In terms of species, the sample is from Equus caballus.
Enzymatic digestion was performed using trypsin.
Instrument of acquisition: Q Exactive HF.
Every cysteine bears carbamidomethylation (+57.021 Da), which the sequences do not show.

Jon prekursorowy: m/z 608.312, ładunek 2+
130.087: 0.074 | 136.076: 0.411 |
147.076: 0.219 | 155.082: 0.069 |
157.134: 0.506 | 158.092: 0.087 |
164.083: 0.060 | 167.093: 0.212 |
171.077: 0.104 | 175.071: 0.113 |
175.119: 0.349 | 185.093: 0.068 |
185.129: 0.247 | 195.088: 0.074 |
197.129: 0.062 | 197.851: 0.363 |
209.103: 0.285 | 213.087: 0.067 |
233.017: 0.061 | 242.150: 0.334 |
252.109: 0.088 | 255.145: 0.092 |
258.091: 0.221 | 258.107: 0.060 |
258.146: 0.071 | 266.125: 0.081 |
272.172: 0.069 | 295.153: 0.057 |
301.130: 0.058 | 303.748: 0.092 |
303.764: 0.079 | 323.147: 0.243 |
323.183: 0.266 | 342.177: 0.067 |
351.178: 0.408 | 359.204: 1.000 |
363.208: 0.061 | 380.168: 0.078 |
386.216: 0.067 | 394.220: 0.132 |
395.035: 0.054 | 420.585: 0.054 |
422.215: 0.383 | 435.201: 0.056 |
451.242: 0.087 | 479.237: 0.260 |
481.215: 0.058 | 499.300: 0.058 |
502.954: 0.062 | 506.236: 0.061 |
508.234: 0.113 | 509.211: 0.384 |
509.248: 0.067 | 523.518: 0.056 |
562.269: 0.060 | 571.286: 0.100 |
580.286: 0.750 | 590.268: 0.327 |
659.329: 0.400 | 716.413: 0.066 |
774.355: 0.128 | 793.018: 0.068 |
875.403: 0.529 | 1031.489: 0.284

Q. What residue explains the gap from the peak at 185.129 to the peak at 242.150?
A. Gap: 57.021 | Match: glycine (G) | Residue mass: 57.021

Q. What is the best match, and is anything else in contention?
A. ALGVTDCLNPR, very strong

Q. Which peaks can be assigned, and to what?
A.
157.134: a2
158.092: y1-NH3
175.119: y1
185.129: b2
242.150: b3
255.145: y2-NH3
258.146: int GVT
272.172: y2
386.216: y3
499.300: y4
659.329: y5
774.355: y6
875.403: y7
1031.489: y9

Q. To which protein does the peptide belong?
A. Enoyl reductase (ER) domain-containing protein (LOC100066438, A0A3Q2I076), residues 243 to 253 (other genes whose proteins hold it: 2).

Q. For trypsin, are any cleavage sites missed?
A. Count: 0.

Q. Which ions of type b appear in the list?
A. b2 and b3.